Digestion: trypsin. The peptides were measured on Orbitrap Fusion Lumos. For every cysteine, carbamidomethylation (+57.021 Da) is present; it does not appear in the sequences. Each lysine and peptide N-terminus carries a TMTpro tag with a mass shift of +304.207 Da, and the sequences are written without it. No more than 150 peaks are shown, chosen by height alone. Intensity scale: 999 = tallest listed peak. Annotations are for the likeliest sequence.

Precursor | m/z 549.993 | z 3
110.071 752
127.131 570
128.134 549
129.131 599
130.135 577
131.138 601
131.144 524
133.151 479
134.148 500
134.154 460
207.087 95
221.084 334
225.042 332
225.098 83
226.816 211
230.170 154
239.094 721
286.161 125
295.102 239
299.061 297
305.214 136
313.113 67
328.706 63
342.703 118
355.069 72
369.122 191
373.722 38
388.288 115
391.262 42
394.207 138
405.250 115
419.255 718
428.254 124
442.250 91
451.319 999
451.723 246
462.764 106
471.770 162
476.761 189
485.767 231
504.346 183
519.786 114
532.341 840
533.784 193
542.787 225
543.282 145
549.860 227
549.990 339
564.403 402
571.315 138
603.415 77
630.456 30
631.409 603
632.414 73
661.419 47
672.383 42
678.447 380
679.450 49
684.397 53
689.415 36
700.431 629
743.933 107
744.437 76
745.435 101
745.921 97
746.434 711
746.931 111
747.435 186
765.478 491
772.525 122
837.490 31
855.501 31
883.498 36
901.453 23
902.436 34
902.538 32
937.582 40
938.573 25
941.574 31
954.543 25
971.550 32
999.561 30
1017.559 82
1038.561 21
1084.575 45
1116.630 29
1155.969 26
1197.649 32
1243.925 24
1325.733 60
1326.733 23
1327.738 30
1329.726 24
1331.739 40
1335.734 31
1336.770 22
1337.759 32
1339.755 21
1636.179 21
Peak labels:
451.319 → y1
564.403 → y2
678.447 → y3
765.478 → y4
902.538 → y5
1017.559 → y6
1116.630 → y7
419.255 → b1
532.341 → b2
631.409 → b3
746.434 → b4
883.498 → b5
442.250 → b5(2+)
485.767 → b6(2+)
1084.575 → b7
542.787 → b7(2+)
1197.649 → b8
661.419 → y3-17
999.561 → y6-18
476.761 → b6-18(2+)
533.784 → b7-18(2+)
391.262 → a1
504.346 → a2
603.415 → a3
855.501 → a5
549.990 → parent(3+)
207.087 → int. HS-18
225.098 → int. HS
110.071 → immonium H
305.214 → whole tag
127.131 → reporter
128.134 → reporter
129.131 → reporter
130.135 → reporter
131.138 → reporter
131.144 → reporter
133.151 → reporter
134.148 → reporter
134.154 → reporter
632.414 → b3+i
679.450 → y3+i
747.435 → b4+i
Top hit: NLVS[Formyl]HSNIK, 90%
Formula: C60[13C]14H124N16[15N]4O21
Calculated monoisotopic mass: 1646.9601 Da
From protein: Large ribosomal subunit protein bL28 (rpmB, A0A150WF15)
Stretches of unproven order: none